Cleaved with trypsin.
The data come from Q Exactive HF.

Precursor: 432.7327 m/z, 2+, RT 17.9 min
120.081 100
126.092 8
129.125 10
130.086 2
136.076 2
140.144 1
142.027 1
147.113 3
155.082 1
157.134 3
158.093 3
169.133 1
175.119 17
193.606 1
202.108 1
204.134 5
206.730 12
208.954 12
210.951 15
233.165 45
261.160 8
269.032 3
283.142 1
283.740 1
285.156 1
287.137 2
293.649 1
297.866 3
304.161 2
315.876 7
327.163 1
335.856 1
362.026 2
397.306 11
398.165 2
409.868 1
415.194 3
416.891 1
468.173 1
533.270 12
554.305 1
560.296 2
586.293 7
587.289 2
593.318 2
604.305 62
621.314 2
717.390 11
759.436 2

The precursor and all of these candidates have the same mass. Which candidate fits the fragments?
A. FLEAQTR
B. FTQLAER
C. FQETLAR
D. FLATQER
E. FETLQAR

The answer is D, FLATQER. Matched b and y ions by option: 4 for A, 3 for B, 2 for C, 6 for D and 2 for E.

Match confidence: almost certain, 99%
Peak annotations: 120.081 imm F | 158.093 y1-NH3 | 175.119 y1 | 233.165 a2 | 261.160 b2 | 287.137 y2-NH3 | 293.649 y5-H2O(2+) | 304.161 y2 | 415.194 y3-NH3 | 533.270 y4 | 586.293 y5-H2O | 604.305 y5 | 717.390 y6